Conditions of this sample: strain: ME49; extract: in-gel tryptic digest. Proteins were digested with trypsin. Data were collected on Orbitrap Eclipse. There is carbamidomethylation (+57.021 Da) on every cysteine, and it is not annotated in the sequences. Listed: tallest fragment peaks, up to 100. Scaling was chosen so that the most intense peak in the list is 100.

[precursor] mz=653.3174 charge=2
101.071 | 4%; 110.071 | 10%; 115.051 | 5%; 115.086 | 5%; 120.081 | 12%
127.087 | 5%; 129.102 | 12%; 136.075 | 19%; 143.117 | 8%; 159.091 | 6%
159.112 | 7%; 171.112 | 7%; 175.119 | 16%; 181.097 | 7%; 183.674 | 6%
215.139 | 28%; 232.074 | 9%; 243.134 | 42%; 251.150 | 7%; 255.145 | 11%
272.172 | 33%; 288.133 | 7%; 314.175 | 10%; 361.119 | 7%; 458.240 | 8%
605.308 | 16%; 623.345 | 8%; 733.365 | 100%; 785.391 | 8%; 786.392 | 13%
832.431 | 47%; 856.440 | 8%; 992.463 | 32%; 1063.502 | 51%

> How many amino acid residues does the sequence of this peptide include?
The peptide is 12 residues long.

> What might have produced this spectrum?
LEACVGAFGEPR (99%)

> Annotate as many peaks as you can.
120.081 [F immonium]; 175.119 [y1]; 215.139 [a2]; 232.074 [internal-AC]; 243.134 [b2]; 255.145 [y2-NH3]; 272.172 [y2]; 314.175 [b3]; 361.119 [internal-EAC]; 458.240 [y4]; 605.308 [y5]; 733.365 [y7]; 832.431 [y8]; 992.463 [y9]; 1063.502 [y10]

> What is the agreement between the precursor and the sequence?
The expected m/z is 653.3164, making the error +1.5 ppm.

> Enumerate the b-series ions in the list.
b2 and b3.